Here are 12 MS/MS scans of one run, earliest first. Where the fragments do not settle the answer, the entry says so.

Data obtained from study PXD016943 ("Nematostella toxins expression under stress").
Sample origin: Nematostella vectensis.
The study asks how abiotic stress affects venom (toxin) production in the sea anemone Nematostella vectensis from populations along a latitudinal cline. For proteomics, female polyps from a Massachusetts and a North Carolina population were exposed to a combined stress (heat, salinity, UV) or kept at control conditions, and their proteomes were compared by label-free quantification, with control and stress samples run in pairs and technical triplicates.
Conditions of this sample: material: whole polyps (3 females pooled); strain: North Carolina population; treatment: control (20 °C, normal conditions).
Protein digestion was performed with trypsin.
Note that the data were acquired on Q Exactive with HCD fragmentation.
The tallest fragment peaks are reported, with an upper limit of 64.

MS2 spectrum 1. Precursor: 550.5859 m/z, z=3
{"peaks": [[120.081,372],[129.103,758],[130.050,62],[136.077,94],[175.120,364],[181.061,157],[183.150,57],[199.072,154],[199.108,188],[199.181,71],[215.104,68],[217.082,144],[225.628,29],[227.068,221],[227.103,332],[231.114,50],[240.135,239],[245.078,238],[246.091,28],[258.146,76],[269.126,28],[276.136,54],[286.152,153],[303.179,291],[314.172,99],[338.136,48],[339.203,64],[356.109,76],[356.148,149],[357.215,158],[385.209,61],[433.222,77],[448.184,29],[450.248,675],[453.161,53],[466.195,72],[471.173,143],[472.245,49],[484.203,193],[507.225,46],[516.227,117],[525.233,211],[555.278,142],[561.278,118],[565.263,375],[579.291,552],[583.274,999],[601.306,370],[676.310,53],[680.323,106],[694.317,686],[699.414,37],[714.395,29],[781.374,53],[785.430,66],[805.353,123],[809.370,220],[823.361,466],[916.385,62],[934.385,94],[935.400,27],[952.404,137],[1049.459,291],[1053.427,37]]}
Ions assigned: 120.081: F immonium | 175.120: y1 | 199.108: internal-PE-CO | 217.082: a2 | 225.628: y3++ | 227.068: b2-H2O | 227.103: internal-PE | 240.135: internal-EK-H2O | 245.078: b2 | 258.146: internal-EK | 276.136: internal-FQ | 286.152: y2-NH3 | 303.179: y2 | 338.136: internal-PEE-H2O | 339.203: internal-EKV-H2O | 356.109: b3-H2O | 356.148: internal-PEE | 357.215: internal-EKV | 433.222: y3-NH3 | 450.248: y3 | 471.173: internal-PEED | 472.245: internal-DEKV | 484.203: b4-H2O | 516.227: y8-H2O++ | 525.233: y8++ | 561.278: y4-H2O | 579.291: y4 | 583.274: b5-H2O | 676.310: y5-H2O | 680.323: b6-H2O | 694.317: y5 | 805.353: y6-H2O | 809.370: b7-H2O | 823.361: y6 | 934.385: y7-H2O | 952.404: y7 | 1049.459: y8
Rank 1: EDEKVPEEDEFQR
Confidence: firm, 99%

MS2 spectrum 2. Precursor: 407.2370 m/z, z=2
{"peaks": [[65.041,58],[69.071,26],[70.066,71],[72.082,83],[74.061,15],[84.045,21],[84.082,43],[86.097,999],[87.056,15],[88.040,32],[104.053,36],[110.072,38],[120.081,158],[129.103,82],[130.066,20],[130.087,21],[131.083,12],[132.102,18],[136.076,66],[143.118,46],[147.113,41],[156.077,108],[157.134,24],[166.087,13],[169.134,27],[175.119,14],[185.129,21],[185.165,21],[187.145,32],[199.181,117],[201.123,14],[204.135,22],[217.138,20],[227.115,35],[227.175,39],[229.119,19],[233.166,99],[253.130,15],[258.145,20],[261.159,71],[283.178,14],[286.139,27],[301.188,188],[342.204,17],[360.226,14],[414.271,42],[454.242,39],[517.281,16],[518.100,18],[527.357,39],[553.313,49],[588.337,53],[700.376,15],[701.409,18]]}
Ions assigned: 72.082: V immonium | 86.097: L/I immonium | 110.072: H immonium | 120.081: F immonium | 156.077: y1 | 157.134: internal-LA-CO | 185.129: internal-LA | 227.115: y2 | 233.166: a2 | 261.159: b2 | 360.226: b3 | 454.242: y5 | 553.313: y6 | 700.376: y7
Rank 1: IFVGGLAH
Confidence: tentative, 55%

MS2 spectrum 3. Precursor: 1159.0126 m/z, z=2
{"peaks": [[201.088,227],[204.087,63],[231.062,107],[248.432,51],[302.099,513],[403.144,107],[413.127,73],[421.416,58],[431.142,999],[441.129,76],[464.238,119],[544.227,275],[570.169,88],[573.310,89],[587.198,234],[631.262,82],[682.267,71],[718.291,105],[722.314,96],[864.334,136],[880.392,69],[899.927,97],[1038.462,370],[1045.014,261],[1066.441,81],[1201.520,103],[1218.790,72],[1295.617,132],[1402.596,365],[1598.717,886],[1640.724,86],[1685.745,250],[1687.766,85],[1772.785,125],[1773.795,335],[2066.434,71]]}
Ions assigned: 201.088: internal-AE | 231.062: b2 | 302.099: b3 | 403.144: a4 | 413.127: b4-H2O | 431.142: b4 | 464.238: y4 | 544.227: b5 | 631.262: b6 | 718.291: b7 | 880.392: y8 | 1038.462: y10 | 1201.520: y11 | 1402.596: y13 | 1598.717: y15 | 1685.745: y16 | 1772.785: y17 | 1773.795: y17 iso1
Rank 1: DDAEISSPVSNYGTSAEESTEK at M+1
Confidence: firm, 99%

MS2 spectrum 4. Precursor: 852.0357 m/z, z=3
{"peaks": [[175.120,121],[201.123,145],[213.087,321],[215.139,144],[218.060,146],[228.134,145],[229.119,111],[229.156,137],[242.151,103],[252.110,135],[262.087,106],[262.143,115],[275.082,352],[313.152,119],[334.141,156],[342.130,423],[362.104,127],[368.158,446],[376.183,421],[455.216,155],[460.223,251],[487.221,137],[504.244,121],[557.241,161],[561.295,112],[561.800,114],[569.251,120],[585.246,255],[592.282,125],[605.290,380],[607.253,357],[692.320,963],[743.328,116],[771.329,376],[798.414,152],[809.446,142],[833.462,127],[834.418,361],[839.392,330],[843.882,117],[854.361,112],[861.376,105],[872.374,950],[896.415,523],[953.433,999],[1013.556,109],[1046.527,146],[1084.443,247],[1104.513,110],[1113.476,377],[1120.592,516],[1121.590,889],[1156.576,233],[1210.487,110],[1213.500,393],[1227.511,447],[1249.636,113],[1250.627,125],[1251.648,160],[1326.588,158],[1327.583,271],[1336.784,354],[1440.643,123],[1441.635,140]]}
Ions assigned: 213.087: internal-PD | 218.060: internal-C(cam)G | 228.134: internal-LN | 262.087: b2 | 262.143: y2 | 275.082: internal-NC(cam) | 342.130: internal-PDE | 376.183: y3 | 455.216: internal-PDEL | 487.221: y4-NH3 | 504.244: y4 | 557.241: y10++ | 585.246: b5 | 605.290: y5 | 607.253: b10++ | 692.320: y6 | 743.328: a6 | 771.329: b6 | 839.392: y7 | 854.361: b7-H2O | 872.374: b7 | 896.415: y8 | 953.433: y9 | 1084.443: b9 | 1113.476: y10 | 1210.487: y11-NH3 | 1213.500: b10 | 1227.511: y11 | 1326.588: b11 | 1327.583: b11 iso1 | 1440.643: b12 | 1441.635: b12 iso1
Rank 1: C(cam)TSVHWTPDELNC(cam)GGFSTQNDK at M+1
Confidence: firm, 99%

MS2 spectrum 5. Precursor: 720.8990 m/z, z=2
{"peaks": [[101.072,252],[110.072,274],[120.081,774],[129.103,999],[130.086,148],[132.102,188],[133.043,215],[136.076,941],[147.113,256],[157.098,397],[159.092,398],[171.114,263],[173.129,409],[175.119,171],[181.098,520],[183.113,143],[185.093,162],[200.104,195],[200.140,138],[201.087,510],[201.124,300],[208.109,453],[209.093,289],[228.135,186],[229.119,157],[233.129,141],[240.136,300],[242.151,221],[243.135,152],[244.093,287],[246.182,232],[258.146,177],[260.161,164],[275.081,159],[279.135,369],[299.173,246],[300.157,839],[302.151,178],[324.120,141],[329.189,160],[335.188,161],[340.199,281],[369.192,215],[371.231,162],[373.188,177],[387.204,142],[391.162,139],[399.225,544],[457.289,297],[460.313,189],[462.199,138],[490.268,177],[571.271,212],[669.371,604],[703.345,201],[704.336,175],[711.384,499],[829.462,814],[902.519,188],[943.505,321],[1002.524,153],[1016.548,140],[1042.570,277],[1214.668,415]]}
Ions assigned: 101.072: Q immonium | 120.081: F immonium | 201.087: b2 | 228.135: y2-H2O | 229.119: y2-NH3 | 300.157: b3 | 340.199: internal-PGGK | 371.231: a4 | 373.188: internal-PFQ | 399.225: b4 | 490.268: y4 | 829.462: y8 | 943.505: y9 | 1042.570: y10
Rank 1: AEVVVNPGGKPFQV
Confidence: good, 90%

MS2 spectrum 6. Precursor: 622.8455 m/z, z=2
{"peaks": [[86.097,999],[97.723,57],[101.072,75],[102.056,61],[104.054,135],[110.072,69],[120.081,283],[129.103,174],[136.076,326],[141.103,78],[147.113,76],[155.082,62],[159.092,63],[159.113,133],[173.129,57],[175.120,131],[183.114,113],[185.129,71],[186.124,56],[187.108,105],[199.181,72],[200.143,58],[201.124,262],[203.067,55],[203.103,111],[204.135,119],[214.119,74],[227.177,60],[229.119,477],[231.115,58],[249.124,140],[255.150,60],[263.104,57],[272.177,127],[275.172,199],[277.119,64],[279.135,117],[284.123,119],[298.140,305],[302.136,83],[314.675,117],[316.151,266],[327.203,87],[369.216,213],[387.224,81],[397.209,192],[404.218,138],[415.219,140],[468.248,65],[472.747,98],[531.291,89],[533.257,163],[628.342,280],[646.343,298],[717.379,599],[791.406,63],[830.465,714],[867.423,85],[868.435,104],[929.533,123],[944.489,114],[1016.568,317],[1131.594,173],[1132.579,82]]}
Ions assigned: 86.097: L/I immonium | 102.056: E immonium | 129.103: y1-H2O | 147.113: y1 | 185.129: internal-LA | 186.124: y2-H2O | 187.108: y2-NH3 | 201.124: a2 | 203.067: internal-DS | 204.135: y2 | 229.119: b2 | 275.172: y3 | 284.123: internal-DSV-H2O | 298.140: b3-H2O | 302.136: internal-DSV | 316.151: b3 | 387.224: a4 | 397.209: b4-H2O | 404.218: y4 | 415.219: b4 | 533.257: y5 | 646.343: y6 | 717.379: y7 | 830.465: y8 | 929.533: y9 | 1016.568: y10 | 1131.594: y11
Rank 1: IDSVLALEEAGK
Confidence: firm, 99%

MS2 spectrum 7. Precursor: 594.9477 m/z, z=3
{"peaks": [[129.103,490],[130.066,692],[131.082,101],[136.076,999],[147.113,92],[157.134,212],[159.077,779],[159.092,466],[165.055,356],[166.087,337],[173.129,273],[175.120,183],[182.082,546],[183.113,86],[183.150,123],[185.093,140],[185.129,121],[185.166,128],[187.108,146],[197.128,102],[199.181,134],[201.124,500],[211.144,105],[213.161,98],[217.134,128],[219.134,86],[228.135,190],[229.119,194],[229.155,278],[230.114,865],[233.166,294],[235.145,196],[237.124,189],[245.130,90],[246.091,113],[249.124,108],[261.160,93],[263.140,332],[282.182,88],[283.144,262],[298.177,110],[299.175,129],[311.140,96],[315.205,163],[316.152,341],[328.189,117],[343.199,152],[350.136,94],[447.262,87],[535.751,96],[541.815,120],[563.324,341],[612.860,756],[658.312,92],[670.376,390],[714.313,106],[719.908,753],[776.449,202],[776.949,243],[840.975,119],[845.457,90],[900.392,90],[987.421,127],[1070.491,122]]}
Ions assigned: 136.076: Y immonium | 159.092: W immonium | 175.120: y1 | 283.144: a2 | 311.140: b2 | 714.313: y7 | 900.392: y8 | 987.421: y9
Rank 1: FYLDGVVSWGHGC(cam)AGR at M+2
Confidence: tentative, 55%

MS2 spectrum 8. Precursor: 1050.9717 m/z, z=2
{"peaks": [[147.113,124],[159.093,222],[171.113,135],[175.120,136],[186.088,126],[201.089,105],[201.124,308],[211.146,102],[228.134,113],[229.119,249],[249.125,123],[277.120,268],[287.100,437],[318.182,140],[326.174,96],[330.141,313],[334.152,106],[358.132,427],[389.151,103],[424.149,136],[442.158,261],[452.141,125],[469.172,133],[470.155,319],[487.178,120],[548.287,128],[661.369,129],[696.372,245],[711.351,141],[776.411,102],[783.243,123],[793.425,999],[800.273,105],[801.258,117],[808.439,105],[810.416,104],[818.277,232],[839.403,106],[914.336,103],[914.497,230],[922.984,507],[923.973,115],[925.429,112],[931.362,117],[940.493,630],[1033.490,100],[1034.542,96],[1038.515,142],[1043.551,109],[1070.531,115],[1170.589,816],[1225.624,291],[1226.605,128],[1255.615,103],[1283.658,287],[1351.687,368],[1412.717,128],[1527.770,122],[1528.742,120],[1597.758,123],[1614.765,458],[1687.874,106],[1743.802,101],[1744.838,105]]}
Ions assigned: 186.088: internal-NA | 201.089: internal-AE | 228.134: y2-H2O | 229.119: y2-NH3 | 249.125: internal-EF-CO | 277.120: internal-EF | 287.100: b3 | 330.141: a4 | 358.132: b4 | 469.172: b5-H2O | 470.155: b5-NH3 | 487.178: b5 | 548.287: internal-PHVVD | 661.369: internal-PHVVDL | 696.372: y6 | 793.425: y7 | 800.273: b8-H2O | 801.258: b8-NH3 | 818.277: b8 | 914.336: b9-NH3 | 931.362: b9 | 940.493: y8 | 1170.589: y10 | 1283.658: y11 | 1412.717: y12 | 1597.758: y14-NH3 | 1614.765: y14 | 1743.802: y15
Rank 1: GDNAESDEITEFPHVVDLN
Confidence: good, 90%

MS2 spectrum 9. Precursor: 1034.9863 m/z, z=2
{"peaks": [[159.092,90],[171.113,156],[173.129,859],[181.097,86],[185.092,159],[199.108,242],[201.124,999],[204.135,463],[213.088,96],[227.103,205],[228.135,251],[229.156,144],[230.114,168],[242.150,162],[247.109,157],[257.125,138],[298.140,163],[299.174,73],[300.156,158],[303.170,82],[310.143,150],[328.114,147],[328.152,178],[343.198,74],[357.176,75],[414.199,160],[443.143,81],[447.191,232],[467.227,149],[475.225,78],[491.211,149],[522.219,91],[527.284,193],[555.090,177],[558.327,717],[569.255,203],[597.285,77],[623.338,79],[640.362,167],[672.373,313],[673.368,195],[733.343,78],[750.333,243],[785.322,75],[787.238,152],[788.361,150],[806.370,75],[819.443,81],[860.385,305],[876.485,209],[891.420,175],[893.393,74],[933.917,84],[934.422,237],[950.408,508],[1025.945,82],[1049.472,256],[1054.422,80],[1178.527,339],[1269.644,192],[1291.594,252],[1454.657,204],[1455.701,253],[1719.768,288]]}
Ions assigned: 173.129: a2 | 201.124: b2 | 310.143: internal-PTE-H2O | 328.152: internal-PTE | 467.227: internal-HITD | 597.285: b6-H2O | 733.343: internal-PTEYIE | 891.420: y15++ | 893.393: y7 | 950.408: y8 | 1049.472: y9 | 1178.527: y10 | 1291.594: y11 | 1454.657: y12
Rank 1: SLSPTEYIEVGTC(cam)HITDF
Confidence: good, 90%

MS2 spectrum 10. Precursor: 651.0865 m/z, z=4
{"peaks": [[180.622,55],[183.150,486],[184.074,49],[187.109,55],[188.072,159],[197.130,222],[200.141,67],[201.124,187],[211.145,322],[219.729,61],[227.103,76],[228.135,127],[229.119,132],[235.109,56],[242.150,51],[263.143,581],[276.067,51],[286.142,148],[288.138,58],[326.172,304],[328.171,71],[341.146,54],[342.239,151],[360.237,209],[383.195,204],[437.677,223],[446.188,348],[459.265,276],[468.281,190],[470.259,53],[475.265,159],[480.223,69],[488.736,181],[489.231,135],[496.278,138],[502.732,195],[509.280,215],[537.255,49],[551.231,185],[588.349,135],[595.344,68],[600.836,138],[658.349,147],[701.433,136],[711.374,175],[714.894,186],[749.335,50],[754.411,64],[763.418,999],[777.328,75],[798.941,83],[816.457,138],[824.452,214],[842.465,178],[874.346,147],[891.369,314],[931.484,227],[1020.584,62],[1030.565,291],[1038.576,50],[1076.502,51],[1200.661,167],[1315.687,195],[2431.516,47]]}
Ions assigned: 180.622: y3++ | 183.150: internal-PL-CO | 187.109: y2-NH3 | 200.141: internal-NL-CO | 201.124: internal-LD-CO | 211.145: internal-PL | 227.103: internal-PE | 228.135: internal-NL | 229.119: internal-LD | 276.067: b2 | 286.142: internal-LDG | 326.172: internal-PLD | 341.146: internal-PEN | 360.237: y3 | 383.195: internal-PLDG | 437.677: b7-NH3++ | 446.188: b7++ | 475.265: y4 | 496.278: internal-PLDGL | 502.732: b8++ | 509.280: y14+++ | 551.231: b4 | 588.349: y5 | 595.344: internal-PLDGLV | 600.836: y11++ | 658.349: y12++ | 701.433: y6 | 714.894: y13++ | 749.335: a6 | 754.411: y14-H2O++ | 763.418: y14++ | 777.328: b6 | 798.941: y15++ | 816.457: y7 | 874.346: b7-NH3 | 891.369: b7 | 931.484: y8 | 1030.565: y9 | 1200.661: y11 | 1315.687: y12
Rank 1: C(cam)DKFPENLAPLDGLVDDLLDRGK at M+1
Confidence: firm, 99%

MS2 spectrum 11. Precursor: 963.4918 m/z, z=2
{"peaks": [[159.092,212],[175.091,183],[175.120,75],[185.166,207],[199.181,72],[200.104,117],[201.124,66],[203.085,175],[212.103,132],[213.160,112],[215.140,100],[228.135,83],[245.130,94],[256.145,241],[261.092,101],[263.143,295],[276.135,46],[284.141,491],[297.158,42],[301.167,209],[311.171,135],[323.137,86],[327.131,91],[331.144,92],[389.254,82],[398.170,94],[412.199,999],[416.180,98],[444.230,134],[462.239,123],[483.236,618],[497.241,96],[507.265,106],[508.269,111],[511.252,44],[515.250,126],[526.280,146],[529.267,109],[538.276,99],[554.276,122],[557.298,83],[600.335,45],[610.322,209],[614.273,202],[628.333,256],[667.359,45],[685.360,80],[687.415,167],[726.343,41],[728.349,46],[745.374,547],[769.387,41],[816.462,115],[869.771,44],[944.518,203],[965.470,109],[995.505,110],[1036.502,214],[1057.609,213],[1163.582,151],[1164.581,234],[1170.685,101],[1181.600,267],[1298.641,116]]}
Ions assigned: 159.092: W immonium | 185.166: a2 | 213.160: b2 | 263.143: y2 | 311.171: internal-PVN | 331.144: internal-QAM | 412.199: internal-PWQ | 444.230: y4-H2O | 462.239: y4 | 483.236: internal-PWQA | 554.276: internal-PVNGW | 557.298: b6 | 600.335: a7 | 610.322: b7-H2O | 628.333: b7 | 728.349: y6-NH3 | 745.374: y6 | 1163.582: b12-H2O | 1164.581: b12-NH3 | 1181.600: b12 | 1298.641: y11
Rank 1: IVGGTEAPVNGWPWQAML
Confidence: good, 90%

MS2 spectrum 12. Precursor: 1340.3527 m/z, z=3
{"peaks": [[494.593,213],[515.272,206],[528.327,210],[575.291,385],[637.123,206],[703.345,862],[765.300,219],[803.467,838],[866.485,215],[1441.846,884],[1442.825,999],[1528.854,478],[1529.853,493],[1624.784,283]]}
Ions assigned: 575.291: b5 | 703.345: b6 | 803.467: y7 | 1441.846: y13 | 1528.854: y14 | 1529.853: y14 iso1
Rank 1: M(ox)SLQVQPVDENFNN(deam)LEEWVTVSPVVTLEPADIIFK at M+1
Confidence: speculative, 15%
Runners-up: M(ox)SLQVQPVDEN(deam)FNNLEEWVTVSPVVTLEPADIIFK at M+1 (speculative, 15%); M(ox)SLQVQPVDENFN(deam)NLEEWVTVSPVVTLEPADIIFK at M+1 (speculative, 15%); M(ox)SLQVQPVDENFNNLEEWVTVSPVVTLEPADIIFK at M+2 (speculative, 15%)
The 1 Da shift has two readings: isotope or deamidation.